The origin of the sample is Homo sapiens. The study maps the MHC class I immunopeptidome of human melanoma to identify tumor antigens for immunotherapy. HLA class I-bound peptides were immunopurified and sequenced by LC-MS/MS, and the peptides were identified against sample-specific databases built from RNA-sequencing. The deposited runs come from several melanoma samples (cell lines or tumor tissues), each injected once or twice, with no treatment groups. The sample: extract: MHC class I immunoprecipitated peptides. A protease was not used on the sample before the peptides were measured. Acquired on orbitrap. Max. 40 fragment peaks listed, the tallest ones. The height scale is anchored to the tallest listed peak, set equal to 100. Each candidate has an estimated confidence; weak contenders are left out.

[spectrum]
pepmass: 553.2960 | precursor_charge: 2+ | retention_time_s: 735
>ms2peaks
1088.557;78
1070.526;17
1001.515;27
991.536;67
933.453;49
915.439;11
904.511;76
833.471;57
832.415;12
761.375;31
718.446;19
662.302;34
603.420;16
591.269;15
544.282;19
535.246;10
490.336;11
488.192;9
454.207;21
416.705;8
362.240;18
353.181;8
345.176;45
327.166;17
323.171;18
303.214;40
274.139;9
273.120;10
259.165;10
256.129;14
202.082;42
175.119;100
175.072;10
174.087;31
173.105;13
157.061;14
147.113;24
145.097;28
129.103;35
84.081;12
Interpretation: NSADDIKSKK
Reliability: very high
Mods: none | Precursor error: -0.0 ppm | Share of listed intensity explained: 39% | Bonds covered: 8 of 9 | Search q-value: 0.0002 | Protein's organism: Homo sapiens | Observed mass: 1104.577 Da | Residues whose order the peaks leave open: S8-K9
Marked peaks: {"84.081": "Imm-K-NH3", "129.103": "y1-H2O", "147.113": "y1", "174.087": "a2", "202.082": "b2", "273.120": "b3", "362.240": "y3", "490.336": "y4", "603.420": "y5", "718.446": "y6", "833.471": "y7", "904.511": "y8", "991.536": "y9"}